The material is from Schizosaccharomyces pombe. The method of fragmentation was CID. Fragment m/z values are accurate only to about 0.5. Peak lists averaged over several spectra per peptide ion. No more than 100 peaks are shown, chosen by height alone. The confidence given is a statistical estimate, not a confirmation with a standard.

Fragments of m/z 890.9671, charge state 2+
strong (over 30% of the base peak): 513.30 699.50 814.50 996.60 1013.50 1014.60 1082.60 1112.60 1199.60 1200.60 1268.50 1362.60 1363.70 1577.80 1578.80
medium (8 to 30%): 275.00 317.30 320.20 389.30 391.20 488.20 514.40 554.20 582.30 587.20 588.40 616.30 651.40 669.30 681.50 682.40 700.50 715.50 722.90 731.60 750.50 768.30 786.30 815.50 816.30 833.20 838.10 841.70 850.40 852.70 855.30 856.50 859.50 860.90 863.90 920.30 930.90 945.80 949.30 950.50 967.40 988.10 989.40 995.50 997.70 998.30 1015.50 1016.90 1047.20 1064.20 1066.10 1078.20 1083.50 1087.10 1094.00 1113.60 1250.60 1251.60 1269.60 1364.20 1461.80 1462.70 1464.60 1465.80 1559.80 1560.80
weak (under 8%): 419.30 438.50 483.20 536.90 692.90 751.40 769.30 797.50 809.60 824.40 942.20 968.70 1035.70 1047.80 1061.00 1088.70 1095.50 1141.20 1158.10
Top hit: YGVVYSVQADWPVLGK (confidence 99%)
Molecular formula: C85H125N19O23; Share of listed intensity explained: 64%; Bonds covered: 11 of 15; Protein: Isoleucine--tRNA ligase, cytoplasmic (irs1, O13651); Species: Schizosaccharomyces pombe
Identified fragments: 317.30: y3+ | 513.30: y5+ | 699.50: y6+ | 814.50: y7+ | 1013.50: y9+ | 1112.60: y10+ | 1199.60: y11+ | 1362.60: y12+ | 1461.80: y13+ | 731.60: y13++ | 809.60: y15++ | 320.20: b3+ | 419.30: b4+ | 582.30: b5+ | 669.30: b6+ | 768.30: b7+ | 967.40: b9+ | 1082.60: b10+ | 1268.50: b11+ | 1464.60: b13+ | 1577.80: b14+ | 797.50: y7-NH3+ | 995.50: y9-H2O+ | 1095.50: y10-NH3+ | 651.40: b6-H2O+ | 949.30: b9-H2O+ | 1250.60: b11-H2O+ | 1559.80: b14-H2O+ | 391.20: a4+ | 554.20: a5+ | 514.40: y5+ 13C | 700.50: y6+ 13C | 815.50: y7+ 13C | 1014.60: y9+ 13C | 1083.50: b10+ 13C | 1113.60: y10+ 13C | 1200.60: y11+ 13C | 1251.60: b11-H2O+ 13C | 1269.60: b11+ 13C | 1363.70: y12+ 13C | 1462.70: y13+ 13C | 1578.80: b14+ 13C